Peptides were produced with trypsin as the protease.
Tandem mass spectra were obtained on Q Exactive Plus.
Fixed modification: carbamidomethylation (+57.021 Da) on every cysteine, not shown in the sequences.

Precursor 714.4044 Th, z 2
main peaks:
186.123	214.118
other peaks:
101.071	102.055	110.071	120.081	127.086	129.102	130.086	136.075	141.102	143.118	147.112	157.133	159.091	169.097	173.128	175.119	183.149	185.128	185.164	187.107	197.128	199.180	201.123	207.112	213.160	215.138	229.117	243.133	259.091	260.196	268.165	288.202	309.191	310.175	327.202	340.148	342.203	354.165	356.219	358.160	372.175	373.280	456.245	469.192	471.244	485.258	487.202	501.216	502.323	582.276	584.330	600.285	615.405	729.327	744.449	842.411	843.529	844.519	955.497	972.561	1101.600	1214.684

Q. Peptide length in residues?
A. Residue count: 12.

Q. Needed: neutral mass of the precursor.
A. The expression (m/z − 1.00728) × 2 evaluates to 1426.794 Da.

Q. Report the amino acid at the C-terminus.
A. Lysine, i.e. K.

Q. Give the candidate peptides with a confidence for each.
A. NVLEEVEIEIIK
Probability correct: 99%
Next best: none

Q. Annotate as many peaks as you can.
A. [(186.123, "a2"), (214.118, "b2"), (1214.684, "y10"), (243.133, "int. LE"), (327.202, "b3"), (1101.600, "y9"), (972.561, "y8"), (372.175, "int. LEE"), (502.323, "y4"), (129.102, "y1-18"), (147.112, "y1"), (215.138, "int. LE-28"), (471.244, "int. VLEE"), (744.449, "y6"), (615.405, "y5"), (260.196, "y2"), (373.280, "y3"), (201.123, "int. EV-28"), (358.160, "int. EEV"), (229.117, "int. EV"), (487.202, "int. EEVE"), (485.258, "int. EIEI"), (130.086, "y1-17"), (102.055, "immonium E"), (185.164, "int. VL-28"), (213.160, "int. VL"), (259.091, "int. EE"), (356.219, "int. IEI"), (340.148, "int. EEV-18"), (310.175, "b3-17"), (342.203, "int. VLE"), (309.191, "b3-18"), (354.165, "int. LEE-18"), (456.245, "b4")]

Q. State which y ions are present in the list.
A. y1, y2, y3, y4, y5, y6, y8, y9 and y10.